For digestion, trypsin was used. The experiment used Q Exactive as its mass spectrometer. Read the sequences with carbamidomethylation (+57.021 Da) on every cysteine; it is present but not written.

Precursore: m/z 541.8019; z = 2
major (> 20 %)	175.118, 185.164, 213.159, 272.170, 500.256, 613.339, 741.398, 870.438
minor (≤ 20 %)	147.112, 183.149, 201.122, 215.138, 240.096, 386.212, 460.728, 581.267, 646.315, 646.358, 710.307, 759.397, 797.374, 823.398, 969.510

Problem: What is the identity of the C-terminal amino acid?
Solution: Arginine (R)

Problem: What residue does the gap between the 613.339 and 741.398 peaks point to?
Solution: The gap amounts to 128.059; the matching residue is glutamine (Q) at residue mass 128.059.

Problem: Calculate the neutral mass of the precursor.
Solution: Neutral mass = 2 × (m/z − 1.00728) = 1081.589 Da.

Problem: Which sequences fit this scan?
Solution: LVEQLNNPR
Confidence in the match: 99%
Alternative assignments: none in contention

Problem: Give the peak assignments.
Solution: 175.118 = y1; 185.164 = a2; 213.159 = b2; 272.170 = y2; 386.212 = y3; 500.256 = y4; 613.339 = y5; 741.398 = y6; 870.438 = y7; 969.510 = y8

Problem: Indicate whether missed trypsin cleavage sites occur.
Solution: There are none.

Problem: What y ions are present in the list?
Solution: y1, y2, y3, y4, y5, y6, y7 and y8.

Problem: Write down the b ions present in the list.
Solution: b2.

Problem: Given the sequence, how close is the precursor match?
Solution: Theory gives m/z 541.8013; the error is then +1.1 ppm.